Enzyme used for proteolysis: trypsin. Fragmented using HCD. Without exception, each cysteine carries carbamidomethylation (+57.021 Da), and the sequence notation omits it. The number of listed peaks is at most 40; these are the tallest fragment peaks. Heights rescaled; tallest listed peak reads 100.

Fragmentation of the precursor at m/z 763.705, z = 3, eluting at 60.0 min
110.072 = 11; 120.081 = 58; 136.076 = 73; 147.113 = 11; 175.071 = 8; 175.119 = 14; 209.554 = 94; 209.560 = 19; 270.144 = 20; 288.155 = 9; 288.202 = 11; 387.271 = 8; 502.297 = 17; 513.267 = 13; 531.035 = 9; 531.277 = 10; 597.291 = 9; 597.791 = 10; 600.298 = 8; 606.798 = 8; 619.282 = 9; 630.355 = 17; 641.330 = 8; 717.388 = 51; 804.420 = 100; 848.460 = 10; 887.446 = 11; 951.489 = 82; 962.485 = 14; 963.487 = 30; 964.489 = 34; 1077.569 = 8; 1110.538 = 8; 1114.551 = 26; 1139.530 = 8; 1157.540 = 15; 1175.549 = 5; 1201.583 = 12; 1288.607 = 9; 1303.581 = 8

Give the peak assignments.
imm F = 120.081 | imm Y = 136.076 | b2 = 175.071 | y1 = 175.119 | b3-H2O = 270.144 | b3 = 288.155 | y2 = 288.202 | y3 = 387.271 | y4 = 502.297 | b6-H2O = 513.267 | b6 = 531.277 | y5 = 630.355 | y6 = 717.388 | y7 = 804.420 | b9 = 887.446 | y8 = 951.489 | y9 = 1114.551 | b12-H2O = 1157.540 | b12 = 1175.549 | y10 = 1201.583 | y11 = 1288.607

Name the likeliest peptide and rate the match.
SSLSGVENLNSSYFSSQDVLR - 99%

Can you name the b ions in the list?
b2, b3, b6, b9 and b12.